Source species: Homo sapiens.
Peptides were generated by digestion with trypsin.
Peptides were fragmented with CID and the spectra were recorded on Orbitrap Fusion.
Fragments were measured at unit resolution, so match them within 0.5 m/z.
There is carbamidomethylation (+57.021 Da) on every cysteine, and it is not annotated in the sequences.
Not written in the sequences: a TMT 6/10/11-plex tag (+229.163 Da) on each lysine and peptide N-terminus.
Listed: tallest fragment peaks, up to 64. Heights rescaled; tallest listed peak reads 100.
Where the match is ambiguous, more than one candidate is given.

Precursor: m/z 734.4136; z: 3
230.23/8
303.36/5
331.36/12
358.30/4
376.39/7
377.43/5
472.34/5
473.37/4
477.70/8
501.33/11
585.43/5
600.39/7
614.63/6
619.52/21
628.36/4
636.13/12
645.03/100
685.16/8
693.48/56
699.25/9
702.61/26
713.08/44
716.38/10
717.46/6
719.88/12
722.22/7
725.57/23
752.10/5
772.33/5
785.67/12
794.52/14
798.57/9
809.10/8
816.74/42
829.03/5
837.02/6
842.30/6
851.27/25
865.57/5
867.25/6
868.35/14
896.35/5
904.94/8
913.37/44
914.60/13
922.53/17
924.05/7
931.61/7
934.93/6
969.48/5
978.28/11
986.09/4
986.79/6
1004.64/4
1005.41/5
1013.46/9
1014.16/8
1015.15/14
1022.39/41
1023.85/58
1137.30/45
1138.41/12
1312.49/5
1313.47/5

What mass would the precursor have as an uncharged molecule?
2200.219 Da, where the mass equals 3 times (m/z − 1.00728).

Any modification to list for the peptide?
The answer is no.

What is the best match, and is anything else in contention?
QNLNVDKDTTLPASAR - 99%

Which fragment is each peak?
358.30 b1, 472.34 b2, 501.33 y5, 585.43 b3, 636.13 b7++ or y10-H2O++, 645.03 y10++, 693.48 b8++, 699.25 b4, 702.61 y11++, 752.10 y12++, 785.67 b10-H2O++, 794.52 b10++, 798.57 b5, 809.10 y13++, 816.74 y8, 851.27 b11++, 865.57 y14++, 913.37 b6, 922.53 y15++, 931.61 y9, 1014.16 b15++

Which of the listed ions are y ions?
y5, y8, y9, y10, y11, y12, y13, y14 and y15.